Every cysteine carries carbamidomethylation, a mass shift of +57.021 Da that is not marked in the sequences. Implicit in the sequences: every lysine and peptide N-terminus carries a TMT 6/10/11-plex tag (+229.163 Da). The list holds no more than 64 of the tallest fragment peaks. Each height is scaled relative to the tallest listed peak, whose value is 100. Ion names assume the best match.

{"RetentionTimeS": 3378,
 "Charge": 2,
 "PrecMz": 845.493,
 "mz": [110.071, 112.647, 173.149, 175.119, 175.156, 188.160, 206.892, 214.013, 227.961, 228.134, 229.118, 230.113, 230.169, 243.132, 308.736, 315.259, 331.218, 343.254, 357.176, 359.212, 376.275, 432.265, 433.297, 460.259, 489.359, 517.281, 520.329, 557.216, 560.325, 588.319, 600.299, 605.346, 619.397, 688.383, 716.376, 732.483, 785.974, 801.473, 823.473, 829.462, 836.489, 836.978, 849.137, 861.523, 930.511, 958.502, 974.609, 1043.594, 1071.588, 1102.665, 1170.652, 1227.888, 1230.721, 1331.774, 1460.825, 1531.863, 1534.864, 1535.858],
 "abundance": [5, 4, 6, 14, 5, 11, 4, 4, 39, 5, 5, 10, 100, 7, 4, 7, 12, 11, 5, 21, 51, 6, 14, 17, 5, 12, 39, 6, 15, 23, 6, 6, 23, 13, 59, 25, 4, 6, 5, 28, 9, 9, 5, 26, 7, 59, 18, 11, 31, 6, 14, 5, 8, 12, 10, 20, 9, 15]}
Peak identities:
* 376.275 = y_1 +K
* 433.297 = y_2 +G
* 520.329 = y_3 +S
* 619.397 = y_4 +V
* 732.483 = y_5 +I
* 861.523 = y_6 +E
* 974.609 = y_7 +I
* 1102.665 = y_8 +Q
* 1230.721 = y_10 +GA
* 1331.774 = y_11 +T
* 359.212 = b_1 +E
* 460.259 = b_2 +T
* 517.281 = b_3 +G
* 588.319 = b_4 +A
* 716.376 = b_5 +Q
* 829.462 = b_6 +I
* 958.502 = b_7 +E
* 1071.588 = b_8 +I
* 1170.652 = b_9 +V
* 331.218 = a_1
* 432.265 = a_2
* 560.325 = a_4
* 688.383 = a_5
* 930.511 = a_7
* 1043.594 = a_8
* 836.489 = parent-H2O^2
* 836.978 = parent-NH3^2
* 230.113 = internal TGA
* 243.132 = internal IE
* 230.169 = whole tag
Best match: ETGAQIEIVSGK - 99%
Calculated mass: 1688.9714 Da; Intensity explained: 75%; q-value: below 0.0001; Taxon: Drosophila melanogaster; Precursor neutral mass: 1688.971 Da

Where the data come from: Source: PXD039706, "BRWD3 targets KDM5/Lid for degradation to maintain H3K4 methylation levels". Species sampled: Drosophila melanogaster. Conditions of this sample: material: embryos; time: 18-24 h after egg laying; extract: anti-HA immunoprecipitation; mixed conditions: BRWD3-HA IP and Oregon-R control IP, 3 replicates each. For digestion, trypsin was used. The mass spectrometer used was Orbitrap Fusion, with HCD as the fragmentation method.